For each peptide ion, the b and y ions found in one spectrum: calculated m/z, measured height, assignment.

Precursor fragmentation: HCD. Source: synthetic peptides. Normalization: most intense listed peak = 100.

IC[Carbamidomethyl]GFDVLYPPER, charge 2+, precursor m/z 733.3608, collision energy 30
175.119 <6> (y1) / 274.122 <21> (b2)
331.143 <10> (b3) / 401.214 <5> (y3)
478.212 <3> (b4) / 498.267 <100> (y4)
593.239 <7> (b5) / 661.330 <39> (y5)
676.819 <2> (y11^2+) / 692.307 <10> (b6)
774.414 <40> (y6) / 805.391 <3> (b7)
873.483 <19> (y7) / 968.455 <2> (b8)
988.510 <29> (y8) / 1135.578 <8> (y9)
1192.600 <55> (y10) / 1352.630 <7> (y11)

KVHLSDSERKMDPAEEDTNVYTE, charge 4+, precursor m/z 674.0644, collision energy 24
148.060 <34> (y1) / 228.171 <3> (b2)
249.108 <82> (y2) / 412.171 <10> (y3)
476.242 <4> (b12^3+) / 532.272 <12> (b14^3+)
575.286 <10> (b15^3+) / 618.300 <7> (b16^3+)
656.642 <5> (b17^3+) / 690.325 <10> (b18^3+)
713.859 <16> (b12^2+) / 728.339 <73> (b19^3+)
761.362 <100> (b20^3+) / 815.717 <29> (b21^3+)
849.399 <12> (b22^3+) / 862.425 <3> (b15^2+)
984.460 <4> (b17^2+) / 1092.005 <21> (b19^2+)
1141.540 <22> (b20^2+)

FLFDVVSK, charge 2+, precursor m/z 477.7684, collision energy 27
147.113 <1> (y1) / 234.145 <9> (y2)
261.160 <19> (b2) / 333.213 <6> (y3)
404.234 <1> (y7^2+) / 432.282 <8> (y4)
547.309 <12> (y5) / 694.377 <100> (y6)
807.461 <17> (y7)

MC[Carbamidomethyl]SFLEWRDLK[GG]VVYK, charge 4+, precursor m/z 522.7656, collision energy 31
147.113 <43> (y1) / 254.660 <4> (y4^2+)
292.078 <52> (b2) / 310.176 <83> (y2)
379.110 <18> (b3) / 409.245 <45> (y3)
432.271 <7> (y6^2+) / 440.919 <3> (y9^3+)
508.313 <52> (y4) / 526.179 <25> (b4)
527.583 <3> (b11^3+) / 567.835 <18> (y8^2+)
570.651 <2> (y12^3+) / 613.260 <14> (b9^2+)
639.263 <9> (b5) / 653.005 <13> (y14^3+)
660.875 <86> (y9^2+) / 669.802 <9> (b10^2+)
725.396 <100> (y10^2+) / 750.451 <6> (y5)
768.305 <3> (b6) / 781.938 <52> (y11^2+)
790.871 <4> (b11^2+) / 855.472 <23> (y12^2+)
898.988 <9> (y13^2+) / 971.471 <4> (b14^2+)

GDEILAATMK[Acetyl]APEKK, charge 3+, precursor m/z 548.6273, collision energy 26
147.113 <2> (y1) / 173.056 <18> (b2)
275.208 <5> (y2) / 302.098 <25> (b3)
415.182 <8> (b4) / 437.247 <3> (y7^2+)
487.771 <9> (y8^2+) / 501.303 <9> (y4)
523.289 <21> (y9^2+) / 528.266 <2> (b5)
558.808 <49> (y10^2+) / 572.340 <6> (y5)
599.304 <1> (b6) / 615.350 <100> (y11^2+)
671.892 <36> (y12^2+) / 736.413 <24> (y13^2+)
742.446 <7> (y6) / 873.486 <6> (y7)
974.534 <8> (y8) / 1045.571 <6> (y9)
1116.608 <5> (y10)

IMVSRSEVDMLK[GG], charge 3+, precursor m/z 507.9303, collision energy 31
245.132 <26> (b2) / 261.156 <100> (y1)
344.200 <3> (b3) / 374.240 <32> (y2)
402.208 <4> (b7^2+) / 451.742 <7> (b8^2+)
505.280 <10> (y3) / 509.255 <7> (b9^2+)
620.307 <8> (y4) / 639.330 <27> (y10^2+)
704.850 <21> (y11^2+) / 803.408 <9> (b7)
902.476 <3> (b8) / 1017.503 <57> (b9)
1148.544 <34> (b10)

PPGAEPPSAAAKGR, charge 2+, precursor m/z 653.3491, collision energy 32
175.119 <4> (y1) / 195.113 <3> (b2)
232.140 <2> (y2) / 252.134 <3> (b3)
323.171 <11> (b4) / 360.235 <1> (y3)
379.219 <2> (y8^2+) / 427.746 <24> (y9^2+)
431.272 <2> (y4) / 452.214 <39> (b5)
502.310 <1> (y5) / 549.267 <2> (b6)
556.296 <3> (y12^2+) / 573.347 <2> (y6)
604.823 <54> (y13^2+) / 660.379 <3> (y7)
757.432 <12> (y8) / 854.484 <100> (y9)
946.463 <1> (b11) / 983.527 <10> (y10)
1054.564 <4> (y11) / 1111.585 <12> (y12)
1208.638 <10> (y13)

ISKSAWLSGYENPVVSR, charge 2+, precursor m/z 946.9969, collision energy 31
175.119 <5> (y1) / 201.123 <2> (b2)
262.151 <15> (y2) / 329.218 <7> (b3)
361.219 <6> (y3) / 416.250 <11> (b4)
487.287 <14> (b5) / 557.341 <16> (y5)
671.383 <13> (y6) / 673.367 <23> (b6)
786.451 <20> (b7) / 800.426 <14> (y7)
846.939 <20> (y15^2+) / 873.483 <9> (b8)
890.455 <13> (y16^2+) / 930.504 <3> (b9)
963.489 <11> (y8) / 1020.511 <42> (y9)
1093.568 <3> (b10) / 1107.543 <100> (y10)
1220.627 <60> (y11) / 1222.610 <6> (b11)
1336.653 <4> (b12) / 1406.706 <39> (y12)
1477.743 <15> (y13) / 1532.774 <1> (b14)
1564.775 <21> (y14)

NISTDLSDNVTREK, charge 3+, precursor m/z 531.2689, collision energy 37
147.113 <14> (y1) / 228.134 <28> (b2)
276.155 <4> (y2) / 315.166 <4> (b3)
316.690 <1> (y5^2+) / 373.711 <7> (y6^2+)
431.225 <8> (y7^2+) / 432.257 <13> (y3)
474.741 <23> (y8^2+) / 531.283 <34> (y9^2+)
533.304 <55> (y4) / 588.796 <20> (y10^2+)
632.373 <24> (y5) / 639.320 <11> (y11^2+)
682.836 <25> (y12^2+) / 739.378 <2> (y13^2+)
746.416 <58> (y6) / 861.442 <42> (y7)
948.474 <100> (y8) / 1061.559 <24> (y9)
1176.585 <24> (y10)

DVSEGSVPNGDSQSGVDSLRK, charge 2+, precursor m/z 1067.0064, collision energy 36
215.103 <13> (b2) / 302.135 <10> (b3)
303.214 <4> (y2) / 416.298 <2> (y3)
431.177 <5> (b4) / 488.199 <6> (b5)
503.330 <37> (y4) / 538.788 <1> (y10^2+)
575.231 <8> (b6) / 618.357 <9> (y5)
681.834 <2> (y13^2+) / 717.425 <3> (y6)
730.360 <23> (y14^2+) / 774.447 <10> (y7)
779.895 <4> (y15^2+) / 861.479 <14> (y8)
989.537 <4> (y9) / 1076.569 <34> (y10)
1191.596 <5> (y11) / 1248.618 <12> (y12)
1362.661 <8> (y13) / 1459.714 <100> (y14)
1558.782 <6> (y15) / 1702.835 <3> (y17)

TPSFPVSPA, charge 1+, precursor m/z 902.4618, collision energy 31
187.108 <46> (y2) / 199.108 <20> (b2)
274.140 <80> (y3) / 286.140 <13> (b3)
433.208 <62> (b4) / 470.261 <100> (y5)
530.261 <14> (b5) / 629.329 <32> (b6)
716.361 <27> (b7)

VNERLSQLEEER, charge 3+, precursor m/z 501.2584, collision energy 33
175.119 <21> (y1) / 214.119 <8> (b2)
304.162 <14> (y2) / 338.169 <2> (y5^2+)
350.193 <3> (b6^2+) / 414.222 <2> (b7^2+)
433.204 <26> (y3) / 499.262 <4> (b4)
562.247 <48> (y4) / 580.307 <9> (y9^2+)
612.346 <3> (b5) / 644.828 <36> (y10^2+)
664.328 <2> (b11^2+) / 675.331 <32> (y5)
699.378 <9> (b6) / 701.850 <100> (y11^2+)
803.389 <3> (y6) / 827.437 <19> (b7)
890.421 <3> (y7) / 940.521 <2> (b8)
1003.505 <2> (y8)

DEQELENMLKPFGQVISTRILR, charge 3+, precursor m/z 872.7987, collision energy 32
175.119 <17> (y1) / 245.077 <26> (b2)
288.203 <1> (y2) / 373.135 <32> (b3)
401.287 <2> (y3) / 429.780 <2> (y7^2+)
479.314 <2> (y8^2+) / 502.178 <40> (b4)
543.343 <1> (y9^2+) / 571.854 <4> (y10^2+)
615.262 <9> (b5) / 645.388 <3> (y11^2+)
693.914 <100> (y12^2+) / 744.305 <5> (b6)
745.468 <1> (y6) / 757.962 <34> (y13^2+)
814.504 <33> (y14^2+) / 858.348 <2> (b7)
880.024 <19> (y15^2+) / 937.046 <36> (y16^2+)
989.388 <3> (b8) / 1001.567 <37> (y17^2+)
1058.109 <22> (y18^2+) / 1122.630 <13> (y19^2+)
1186.660 <3> (y20^2+)